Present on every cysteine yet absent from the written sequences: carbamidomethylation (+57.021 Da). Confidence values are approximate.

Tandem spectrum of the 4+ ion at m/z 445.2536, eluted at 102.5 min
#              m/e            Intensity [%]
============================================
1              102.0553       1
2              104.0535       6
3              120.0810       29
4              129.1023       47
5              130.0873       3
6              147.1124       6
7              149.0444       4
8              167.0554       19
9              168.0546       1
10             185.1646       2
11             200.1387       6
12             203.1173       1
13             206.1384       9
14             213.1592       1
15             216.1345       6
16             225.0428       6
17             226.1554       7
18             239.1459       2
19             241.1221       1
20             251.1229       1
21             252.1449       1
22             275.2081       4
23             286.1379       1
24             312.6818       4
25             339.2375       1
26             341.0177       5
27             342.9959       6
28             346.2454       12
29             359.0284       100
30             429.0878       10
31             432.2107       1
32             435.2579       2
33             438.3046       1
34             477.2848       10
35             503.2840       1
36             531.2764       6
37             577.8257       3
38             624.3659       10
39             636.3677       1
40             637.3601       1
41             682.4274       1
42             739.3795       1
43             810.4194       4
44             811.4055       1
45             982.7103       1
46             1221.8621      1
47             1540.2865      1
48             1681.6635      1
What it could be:
1. SKESVPKLVADFMAKK (0.99)
Chemical formula: C80H136N20O23S; Calculated mass: 1776.9808 Da; Precursor mass error: +2.5 ppm; Matched intensity: 43%; Bond coverage: 11 of 15; Species: Homo sapiens
Fragment assignments: y1 = 147.11, y2 = 275.21, y3 = 346.25, y4 = 477.28, y4++ = 239.15, y5++ = 312.68, y6 = 739.38, y7 = 810.42, b2 = 216.13, b4 = 432.21, b5 = 531.28, b8++ = 435.26, b11++ = 577.83, y1-H2O = 129.10, y1-NH3 = 130.09, y9-NH3++ = 503.28, int. VAD = 286.14, int. PKL = 339.24, int. VPKL = 438.30, Imm-E = 102.06, Imm-M = 104.05, Imm-F = 120.08

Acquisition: The biological source of the sample is Homo sapiens. Experimental condition: method: Q Exactive, LC-MS/MS. Digestion enzyme: trypsin. Fragmentation: HCD.